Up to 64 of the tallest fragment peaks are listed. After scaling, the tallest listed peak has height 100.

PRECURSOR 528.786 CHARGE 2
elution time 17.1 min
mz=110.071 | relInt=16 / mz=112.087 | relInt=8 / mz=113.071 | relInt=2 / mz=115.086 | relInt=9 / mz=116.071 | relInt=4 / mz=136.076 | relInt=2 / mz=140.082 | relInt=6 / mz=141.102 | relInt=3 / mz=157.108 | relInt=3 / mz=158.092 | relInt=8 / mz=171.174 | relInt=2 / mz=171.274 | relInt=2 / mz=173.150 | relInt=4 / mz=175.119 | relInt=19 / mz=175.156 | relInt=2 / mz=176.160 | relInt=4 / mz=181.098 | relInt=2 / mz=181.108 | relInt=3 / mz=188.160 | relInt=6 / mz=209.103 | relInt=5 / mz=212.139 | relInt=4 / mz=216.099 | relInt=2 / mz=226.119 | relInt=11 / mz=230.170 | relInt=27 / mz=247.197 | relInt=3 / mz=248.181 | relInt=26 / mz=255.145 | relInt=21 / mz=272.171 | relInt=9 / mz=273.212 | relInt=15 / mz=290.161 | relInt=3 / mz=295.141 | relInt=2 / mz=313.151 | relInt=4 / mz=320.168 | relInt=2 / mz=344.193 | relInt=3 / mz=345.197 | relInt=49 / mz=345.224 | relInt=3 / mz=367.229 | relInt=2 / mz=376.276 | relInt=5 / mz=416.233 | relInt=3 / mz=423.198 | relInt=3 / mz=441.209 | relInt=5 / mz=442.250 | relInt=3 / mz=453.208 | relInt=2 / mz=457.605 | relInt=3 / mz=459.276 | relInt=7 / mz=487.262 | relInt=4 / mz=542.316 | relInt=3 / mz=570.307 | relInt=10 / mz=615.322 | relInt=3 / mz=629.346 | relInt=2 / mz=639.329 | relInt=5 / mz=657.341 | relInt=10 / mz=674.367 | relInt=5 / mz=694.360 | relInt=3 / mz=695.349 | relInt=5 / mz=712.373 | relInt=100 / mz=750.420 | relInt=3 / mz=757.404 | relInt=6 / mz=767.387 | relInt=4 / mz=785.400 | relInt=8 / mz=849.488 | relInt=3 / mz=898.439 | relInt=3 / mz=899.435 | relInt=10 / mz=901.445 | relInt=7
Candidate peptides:
1. [TMT6plex]-DPQSQPR (prob. 0.99)
Mods: a TMT 6/10/11-plex tag on the N-terminus | Backbone bonds with an ion: 6 of 6 | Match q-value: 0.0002 | Source protein: R3H domain-containing protein 1 (R3HDM1, Q15032) | Taxon: Homo sapiens | Observed mass: 1055.557 Da | Order taken from the database: none
Assignments: 112.087 [immonium R-NH3], 157.108 [y1-H2O+], 158.092 [y1-NH3+], 175.119 [y1+], 216.099 [int. QS], 226.119 [int. PQ], 230.170 [cleaved tag], 255.145 [y2-NH3+], 272.171 [y2+], 295.141 [int. PQS-H2O], 313.151 [int. PQS], 345.197 [b1+], 441.209 [int. PQSQ], 442.250 [b2+], 487.262 [y4+], 542.316 [a3+], 570.307 [b3+], 615.322 [y5+], 629.346 [a4+], 639.329 [b4-H2O+], 657.341 [b4+], 694.360 [y6-H2O+], 695.349 [y6-NH3+], 712.373 [y6+], 757.404 [a5+], 767.387 [b5-H2O+], 785.400 [b5+]

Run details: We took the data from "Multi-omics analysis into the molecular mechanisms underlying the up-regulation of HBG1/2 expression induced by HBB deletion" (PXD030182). Sample source (organism): Homo sapiens. The sample: strain: HUDEP2; material: cells; mixed conditions: wild type and HBB knockout. The peptides come from proteins digested with trypsin. The mass spectrometer used was LTQ Orbitrap, with HCD as the fragmentation method.